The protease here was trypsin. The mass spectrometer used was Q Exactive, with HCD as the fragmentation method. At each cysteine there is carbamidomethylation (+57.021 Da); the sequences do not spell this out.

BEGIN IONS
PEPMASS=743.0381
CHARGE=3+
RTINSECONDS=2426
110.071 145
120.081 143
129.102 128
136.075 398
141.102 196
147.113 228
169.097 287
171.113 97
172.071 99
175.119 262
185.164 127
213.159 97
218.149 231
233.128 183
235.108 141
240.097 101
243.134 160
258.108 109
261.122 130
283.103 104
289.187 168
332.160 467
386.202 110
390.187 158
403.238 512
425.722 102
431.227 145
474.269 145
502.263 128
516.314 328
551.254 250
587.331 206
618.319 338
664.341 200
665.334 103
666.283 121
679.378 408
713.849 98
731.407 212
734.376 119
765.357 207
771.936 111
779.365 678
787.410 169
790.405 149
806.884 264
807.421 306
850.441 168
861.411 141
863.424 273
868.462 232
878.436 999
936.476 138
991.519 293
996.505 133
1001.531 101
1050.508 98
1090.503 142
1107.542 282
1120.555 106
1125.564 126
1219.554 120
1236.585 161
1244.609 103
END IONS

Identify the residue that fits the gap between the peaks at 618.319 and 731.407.
The gap amounts to 113.088; the matching residue is leucine or isoleucine (L/I) at residue mass 113.084.

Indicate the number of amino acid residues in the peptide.
The peptide is 20 residues long.

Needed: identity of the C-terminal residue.
Arginine, R.

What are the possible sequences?
1. APYAVIGEATEEQHLTLNDR	very strong, 98%

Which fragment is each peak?
110.071 (imm(H)), 136.075 (imm(Y)), 141.102 (a2), 169.097 (b2), 175.119 (y1), 240.097 (int(GEA-H2O)), 258.108 (int(GEA)), 332.160 (b3), 431.227 (int(PYAV)), 474.269 (a5), 502.263 (b5), 618.319 (y5), 713.849 (y12++), 731.407 (y6), 806.884 (y14++), 863.424 (y15++), 868.462 (y7), 1125.564 (y9), 1236.585 (y10-H2O)

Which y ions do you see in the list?
y1, y5, y6, y7, y9, y12, y14 and y15.

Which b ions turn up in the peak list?
b2, b3 and b5.